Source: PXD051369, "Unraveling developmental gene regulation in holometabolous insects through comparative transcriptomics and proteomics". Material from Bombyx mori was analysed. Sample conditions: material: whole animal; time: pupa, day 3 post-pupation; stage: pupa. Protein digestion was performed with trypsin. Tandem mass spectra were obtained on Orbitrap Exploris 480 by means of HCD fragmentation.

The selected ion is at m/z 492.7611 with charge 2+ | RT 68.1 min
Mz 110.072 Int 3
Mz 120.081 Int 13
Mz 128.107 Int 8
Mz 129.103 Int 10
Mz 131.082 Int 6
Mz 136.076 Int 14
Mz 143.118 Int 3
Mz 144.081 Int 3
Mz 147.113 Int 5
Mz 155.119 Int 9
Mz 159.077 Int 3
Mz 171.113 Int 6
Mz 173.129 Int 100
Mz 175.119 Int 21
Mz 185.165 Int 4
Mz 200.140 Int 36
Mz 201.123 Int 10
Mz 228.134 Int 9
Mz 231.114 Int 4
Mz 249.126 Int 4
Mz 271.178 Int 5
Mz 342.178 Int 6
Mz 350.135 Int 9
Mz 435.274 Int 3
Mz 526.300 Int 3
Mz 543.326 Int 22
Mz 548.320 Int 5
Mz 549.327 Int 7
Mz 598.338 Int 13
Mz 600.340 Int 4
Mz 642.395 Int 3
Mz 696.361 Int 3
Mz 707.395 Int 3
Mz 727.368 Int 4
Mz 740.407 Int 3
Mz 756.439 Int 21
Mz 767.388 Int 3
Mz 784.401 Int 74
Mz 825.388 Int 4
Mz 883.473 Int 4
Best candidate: TVGEYFIR
P(correct): 99%
Lower-ranked matches: none
PTMs: none; Formula: C46H69N11O13; Monoisotopic mass: 983.5076 Da; Error: +0.0 ppm; Share of listed intensity explained: 57%; Backbone bonds with an ion: 6 of 7; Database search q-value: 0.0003; Observed mass: 983.508 Da; Order taken from the database: F6-I7
Annotated peaks: 175.119: y1, 435.274: y3, 598.338: y4, 727.368: y5, 784.401: y6, 883.473: y7, 201.123: b2, 271.178: y2-NH3, 173.129: a2, 350.135: int GEY, 120.081: immonium F, 136.076: immonium Y